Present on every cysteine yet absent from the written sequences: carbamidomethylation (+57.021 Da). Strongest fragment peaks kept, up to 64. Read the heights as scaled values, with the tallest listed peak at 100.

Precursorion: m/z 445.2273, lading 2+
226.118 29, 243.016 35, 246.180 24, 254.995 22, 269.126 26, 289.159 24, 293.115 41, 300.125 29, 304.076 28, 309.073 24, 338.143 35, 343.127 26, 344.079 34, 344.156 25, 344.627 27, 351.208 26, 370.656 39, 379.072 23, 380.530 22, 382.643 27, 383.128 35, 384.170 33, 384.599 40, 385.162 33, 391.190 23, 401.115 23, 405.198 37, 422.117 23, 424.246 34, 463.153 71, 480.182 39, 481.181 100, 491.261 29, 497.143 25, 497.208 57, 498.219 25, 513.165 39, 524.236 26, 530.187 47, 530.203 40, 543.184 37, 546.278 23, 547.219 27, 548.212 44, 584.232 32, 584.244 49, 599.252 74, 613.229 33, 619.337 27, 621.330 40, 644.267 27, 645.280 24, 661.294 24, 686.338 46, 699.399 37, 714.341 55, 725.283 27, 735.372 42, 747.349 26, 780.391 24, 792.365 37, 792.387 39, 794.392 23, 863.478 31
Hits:
1. PGNNNFVK (more likely than not)
Measured neutral mass: 888.440 Da
Ion assignments: 246.180 = y2; 269.126 = b3; 480.182 = b5-NH3; 497.208 = b5; 621.330 = y5; 644.267 = b6; 735.372 = y6; 792.387 = y7

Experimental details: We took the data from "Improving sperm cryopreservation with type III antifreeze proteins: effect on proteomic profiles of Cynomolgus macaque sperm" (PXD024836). Experimental condition: organism: Macaca fascicularis; material: sperm. The protease used was trypsin. MS/MS acquired on timsTOF Pro.